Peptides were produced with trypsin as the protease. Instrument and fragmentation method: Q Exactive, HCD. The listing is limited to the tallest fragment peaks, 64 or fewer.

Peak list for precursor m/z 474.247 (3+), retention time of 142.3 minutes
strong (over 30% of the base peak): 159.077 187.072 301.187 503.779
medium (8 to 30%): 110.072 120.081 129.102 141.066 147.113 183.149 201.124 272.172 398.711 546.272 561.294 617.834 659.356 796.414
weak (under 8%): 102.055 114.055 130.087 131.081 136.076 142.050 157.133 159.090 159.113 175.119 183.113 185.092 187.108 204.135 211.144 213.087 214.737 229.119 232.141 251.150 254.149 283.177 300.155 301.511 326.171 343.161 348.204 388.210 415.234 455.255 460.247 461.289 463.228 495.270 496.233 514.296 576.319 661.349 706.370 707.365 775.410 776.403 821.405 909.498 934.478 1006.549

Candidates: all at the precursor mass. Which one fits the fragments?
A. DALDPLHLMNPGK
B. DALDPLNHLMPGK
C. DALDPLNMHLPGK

Candidate A. Matched b and y ions: 16 for A, 13 for B and 13 for C.

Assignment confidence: very strong
Ion assignments: 147.113 -> y1 +K, 204.135 -> y2 +G, 301.187 -> y3 +P, 415.234 -> y4 +N, 546.272 -> y5 +M, 659.356 -> y6 +L, 796.414 -> y7 +H, 398.711 -> y7^2, 909.498 -> y8 +L, 455.255 -> y8^2, 1006.549 -> y9 +P, 503.779 -> y9^2, 561.294 -> y10^2 +D, 617.834 -> y11^2 +L, 187.072 -> b2 +DA, 300.155 -> b3 +L, 129.102 -> y1-H2O, 130.087 -> y1-NH3, 187.108 -> y2-NH3, 283.177 -> y3-H2O, 495.270 -> y9-NH3^2, 159.077 -> a2, 183.149 -> internal-PL-CO, 185.092 -> internal-DP-CO, 201.124 -> internal-LD-CO, 211.144 -> internal-PL, 213.087 -> internal-DP, 229.119 -> internal-LD, 251.150 -> internal-LH, 326.171 -> internal-LDP, 348.204 -> internal-PLH, 461.289 -> internal-PLHL, 463.228 -> internal-DPLH, 496.233 -> internal-HLMN, 706.370 -> internal-PLHLMN, 110.072 -> immonium H